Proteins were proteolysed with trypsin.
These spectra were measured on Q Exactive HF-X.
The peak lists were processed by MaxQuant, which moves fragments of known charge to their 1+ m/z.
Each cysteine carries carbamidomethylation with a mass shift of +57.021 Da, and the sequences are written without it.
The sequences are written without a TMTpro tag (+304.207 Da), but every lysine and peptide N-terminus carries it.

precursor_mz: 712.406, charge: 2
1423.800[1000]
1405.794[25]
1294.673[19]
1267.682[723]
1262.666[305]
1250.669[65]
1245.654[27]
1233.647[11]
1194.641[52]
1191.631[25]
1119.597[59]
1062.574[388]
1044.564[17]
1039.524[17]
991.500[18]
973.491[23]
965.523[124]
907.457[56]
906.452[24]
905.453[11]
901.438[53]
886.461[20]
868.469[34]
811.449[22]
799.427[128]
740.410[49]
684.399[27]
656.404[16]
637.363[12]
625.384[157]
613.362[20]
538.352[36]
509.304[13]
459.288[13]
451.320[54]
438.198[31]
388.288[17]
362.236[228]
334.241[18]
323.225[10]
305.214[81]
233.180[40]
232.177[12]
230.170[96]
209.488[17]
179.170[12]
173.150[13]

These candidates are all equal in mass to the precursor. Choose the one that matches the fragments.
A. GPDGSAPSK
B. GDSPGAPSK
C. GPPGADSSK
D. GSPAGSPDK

Option C. The b and y ions that match come to 8 for A, 6 for B, 15 for C and 4 for D.

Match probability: 99%
Peak assignments: tag ion (305.214), a1 (334.241), b1 (362.236), internal PPGAD (438.198), y1 (451.320), b2 (459.288), y2 (538.352), b4 (613.362), y3 (625.384), a5 (656.404), b5 (684.399), y4 (740.410), b6 (799.427), y5 (811.449), y6 (868.469), b7 (886.461), y7 (965.523), b8 (973.491), y8-H2O (1044.564), y8 (1062.574), prec (1423.800)